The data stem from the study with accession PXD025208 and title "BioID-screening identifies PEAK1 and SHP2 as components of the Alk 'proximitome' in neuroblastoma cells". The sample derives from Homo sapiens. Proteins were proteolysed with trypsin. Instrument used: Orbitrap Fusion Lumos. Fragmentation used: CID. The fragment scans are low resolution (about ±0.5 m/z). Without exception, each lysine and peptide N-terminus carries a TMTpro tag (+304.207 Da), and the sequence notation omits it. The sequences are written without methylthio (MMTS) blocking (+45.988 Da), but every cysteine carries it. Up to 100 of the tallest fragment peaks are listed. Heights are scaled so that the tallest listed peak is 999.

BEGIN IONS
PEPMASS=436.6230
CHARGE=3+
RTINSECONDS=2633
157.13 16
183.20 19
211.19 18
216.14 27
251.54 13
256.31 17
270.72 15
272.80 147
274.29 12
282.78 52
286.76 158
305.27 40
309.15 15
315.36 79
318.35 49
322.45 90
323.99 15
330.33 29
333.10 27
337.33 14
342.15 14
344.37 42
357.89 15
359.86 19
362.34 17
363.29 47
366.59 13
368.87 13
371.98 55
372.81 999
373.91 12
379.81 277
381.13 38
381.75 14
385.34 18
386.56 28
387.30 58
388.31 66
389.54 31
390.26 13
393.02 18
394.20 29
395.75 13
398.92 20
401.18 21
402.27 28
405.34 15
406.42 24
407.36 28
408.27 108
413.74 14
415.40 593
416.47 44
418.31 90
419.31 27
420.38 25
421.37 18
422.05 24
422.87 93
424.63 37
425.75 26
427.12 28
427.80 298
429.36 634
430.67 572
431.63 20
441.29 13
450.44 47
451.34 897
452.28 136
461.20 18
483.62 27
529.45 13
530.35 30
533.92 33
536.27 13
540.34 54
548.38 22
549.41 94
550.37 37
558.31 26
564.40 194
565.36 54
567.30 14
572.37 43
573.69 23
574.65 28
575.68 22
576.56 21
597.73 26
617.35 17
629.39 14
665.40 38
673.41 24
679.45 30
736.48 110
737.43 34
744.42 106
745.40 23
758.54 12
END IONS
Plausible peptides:
- VPAATLK | 80%
Assignments:
m/z 451.34: y1 +K
m/z 564.40: y2 +L
m/z 665.40: y3 +T
m/z 736.48: y4 +A
m/z 572.37: b3 +VPA
m/z 322.45: b4 2+ +A
m/z 744.42: b5 +T
m/z 372.81: b5 2+
m/z 429.36: b6 2+ +L
m/z 430.67: precursor-H2O 3+
m/z 452.28: y1 iso1
m/z 565.36: y2 iso1
m/z 737.43: y4 iso1
m/z 745.40: b5 iso1